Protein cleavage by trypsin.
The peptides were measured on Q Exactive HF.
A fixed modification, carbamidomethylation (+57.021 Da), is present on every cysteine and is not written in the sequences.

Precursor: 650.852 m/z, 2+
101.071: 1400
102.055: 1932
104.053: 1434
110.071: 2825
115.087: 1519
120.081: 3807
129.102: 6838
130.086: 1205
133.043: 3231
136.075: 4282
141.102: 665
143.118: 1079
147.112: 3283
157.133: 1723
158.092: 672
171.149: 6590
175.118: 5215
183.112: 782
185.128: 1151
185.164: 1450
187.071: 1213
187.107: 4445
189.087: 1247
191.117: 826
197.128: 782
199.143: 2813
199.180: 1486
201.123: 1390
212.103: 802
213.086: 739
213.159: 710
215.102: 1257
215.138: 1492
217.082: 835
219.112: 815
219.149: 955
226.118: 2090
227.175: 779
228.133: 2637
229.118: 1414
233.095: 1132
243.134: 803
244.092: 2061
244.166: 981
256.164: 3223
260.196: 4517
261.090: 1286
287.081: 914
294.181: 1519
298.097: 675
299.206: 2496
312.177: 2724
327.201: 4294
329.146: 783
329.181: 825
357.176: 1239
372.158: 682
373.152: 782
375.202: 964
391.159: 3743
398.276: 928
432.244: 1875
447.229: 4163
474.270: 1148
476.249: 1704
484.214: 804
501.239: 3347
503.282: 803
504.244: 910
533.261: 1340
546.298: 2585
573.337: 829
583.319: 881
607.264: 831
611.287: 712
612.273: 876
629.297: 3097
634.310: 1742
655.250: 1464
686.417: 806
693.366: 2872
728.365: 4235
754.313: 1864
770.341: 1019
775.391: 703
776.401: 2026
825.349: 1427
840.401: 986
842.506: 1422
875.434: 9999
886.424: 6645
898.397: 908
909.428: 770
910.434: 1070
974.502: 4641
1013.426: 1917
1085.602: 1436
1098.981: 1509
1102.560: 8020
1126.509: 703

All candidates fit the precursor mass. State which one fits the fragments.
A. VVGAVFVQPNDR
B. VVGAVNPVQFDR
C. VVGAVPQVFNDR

Choice A (VVGAVFVQPNDR).

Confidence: 0.99
Fragment assignments: [(101.071, "Imm-Q"), (120.081, "Imm-F"), (158.092, "y1-NH3"), (171.149, "a2"), (175.118, "y1"), (199.143, "b2"), (228.133, "int(VGA)"), (256.164, "b3"), (299.206, "a4"), (327.201, "b4"), (375.202, "int(FVQ)"), (474.270, "int(VFVQ)"), (484.214, "y4-NH3"), (501.239, "y4"), (573.337, "b6"), (611.287, "y5-H2O"), (612.273, "y5-NH3"), (629.297, "y5"), (728.365, "y6"), (875.434, "y7"), (974.502, "y8"), (1102.560, "y10")]